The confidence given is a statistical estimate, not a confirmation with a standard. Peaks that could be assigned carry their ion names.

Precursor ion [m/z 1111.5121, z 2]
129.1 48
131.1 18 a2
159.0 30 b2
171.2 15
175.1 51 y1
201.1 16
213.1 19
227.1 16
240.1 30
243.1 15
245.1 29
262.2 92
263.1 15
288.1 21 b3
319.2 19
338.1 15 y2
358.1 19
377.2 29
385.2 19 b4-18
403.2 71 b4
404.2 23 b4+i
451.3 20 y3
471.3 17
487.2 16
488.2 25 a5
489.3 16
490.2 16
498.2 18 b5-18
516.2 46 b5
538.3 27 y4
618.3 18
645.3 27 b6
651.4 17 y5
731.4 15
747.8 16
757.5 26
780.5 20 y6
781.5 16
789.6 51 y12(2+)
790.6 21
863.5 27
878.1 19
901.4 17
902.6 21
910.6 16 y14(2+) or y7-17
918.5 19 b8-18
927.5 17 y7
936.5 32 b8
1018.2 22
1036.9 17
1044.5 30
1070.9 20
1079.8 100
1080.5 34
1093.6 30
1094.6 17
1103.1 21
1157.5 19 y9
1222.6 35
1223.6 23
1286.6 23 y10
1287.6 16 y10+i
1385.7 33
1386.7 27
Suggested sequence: SAEDLEKYETEM[Oxidation]ELSLYR
Match confidence: 99%
Other possibilities: none close
Modified residues: oxidation on M12
Chemical formula: C95H148N22O37S
Theoretical neutral mass: 2221.0096 Da
Cleavages seen: 14 of 17
From protein: DUF2469 family protein (MSMEI_2382, I7FBG0)
Organism: Mycolicibacterium smegmatis

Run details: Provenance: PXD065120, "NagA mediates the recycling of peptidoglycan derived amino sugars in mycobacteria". The material is from Mycolicibacterium smegmatis. Sample details: material: whole cells; medium: Middlebrook 7H9; time: mid-exponential phase (OD600 0.8); genotype: nagA deletion mutant. The enzyme used for digestion was trypsin. MS/MS acquired on Orbitrap Fusion. MS2 resolution: low (0.5 m/z tolerance).